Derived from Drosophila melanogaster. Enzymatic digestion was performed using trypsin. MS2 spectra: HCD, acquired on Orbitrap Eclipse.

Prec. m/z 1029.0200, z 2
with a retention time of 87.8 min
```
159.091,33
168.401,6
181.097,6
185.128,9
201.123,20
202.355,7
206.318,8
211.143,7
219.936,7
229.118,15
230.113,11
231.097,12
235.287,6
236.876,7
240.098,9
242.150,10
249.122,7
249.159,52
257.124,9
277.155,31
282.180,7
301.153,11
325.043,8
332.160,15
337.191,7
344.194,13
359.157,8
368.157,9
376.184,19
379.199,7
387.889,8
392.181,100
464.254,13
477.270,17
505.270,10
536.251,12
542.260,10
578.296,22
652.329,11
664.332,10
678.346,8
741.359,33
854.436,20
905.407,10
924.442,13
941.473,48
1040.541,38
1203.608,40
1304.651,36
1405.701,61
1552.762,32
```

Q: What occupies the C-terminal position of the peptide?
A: Residue: lysine (K).

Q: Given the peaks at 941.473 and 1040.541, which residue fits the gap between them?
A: Gap: 99.068 | Match: valine (V) | Residue mass: 99.068

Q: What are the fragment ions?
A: 464.254 (y4) | 578.296 (y5 +N) | 741.359 (y6 +Y) | 941.473 (y8 +SL) | 1040.541 (y9 +V) | 1304.651 (y11 +TY) | 1405.701 (y12 +T) | 1552.762 (y13 +F) | 277.155 (b2 +YL) | 392.181 (b3 +D) | 505.270 (b4 +L) | 652.329 (b5 +F) | 854.436 (b7 +TT) | 1203.608 (b10 +YVS) | 924.442 (y8-NH3) | 249.159 (a2) | 477.270 (a4) | 201.123 (internal-SL) | 229.118 (internal-LD) | 249.122 (internal-FT) | 301.153 (internal-NSV) | 376.184 (internal-DLF)

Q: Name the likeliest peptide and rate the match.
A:
1. YLDLFTTYVSLYNSVMK (high)

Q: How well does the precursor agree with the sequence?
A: Calculation gives m/z 1029.0186, hence an error of +1.3 ppm.

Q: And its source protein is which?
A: ER lumen protein-retaining receptor (KdelR, O76767), residues 48 to 64.

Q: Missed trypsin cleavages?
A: No missed cleavages.

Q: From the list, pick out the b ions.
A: b2, b3, b4, b5, b7 and b10.